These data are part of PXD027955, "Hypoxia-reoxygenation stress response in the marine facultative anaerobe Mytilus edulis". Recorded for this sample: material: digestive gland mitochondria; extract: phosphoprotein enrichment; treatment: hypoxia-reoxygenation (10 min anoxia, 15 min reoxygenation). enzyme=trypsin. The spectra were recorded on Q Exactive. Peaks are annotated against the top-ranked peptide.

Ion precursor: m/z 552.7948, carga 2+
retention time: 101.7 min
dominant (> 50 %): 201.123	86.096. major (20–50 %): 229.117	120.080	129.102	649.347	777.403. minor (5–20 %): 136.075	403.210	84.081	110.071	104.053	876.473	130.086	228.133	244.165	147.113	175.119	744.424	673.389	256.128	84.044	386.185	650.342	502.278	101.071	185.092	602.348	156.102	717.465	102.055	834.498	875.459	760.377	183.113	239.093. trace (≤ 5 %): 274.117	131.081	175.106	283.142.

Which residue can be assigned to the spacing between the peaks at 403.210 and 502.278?
Delta = 99.068; match: valine (V) (residue mass 99.068).

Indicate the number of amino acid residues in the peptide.
9 amino acid residues.

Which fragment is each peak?
y1 +R at 175.119; y3 +PM at 403.210; y4 +V at 502.278; y5 +F at 649.347; y6 +Q at 777.403; y7 +V at 876.473; b2 +DI at 229.117; y3-NH3 at 386.185; y6-NH3 at 760.377; a2 at 201.123; int(VQ) at 228.133; Imm-Q-NH3 at 84.044; Imm-L/I at 86.096; Imm-Q at 101.071; Imm-M at 104.053; Imm-F at 120.080

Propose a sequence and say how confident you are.
DIVQFVPMR (99%)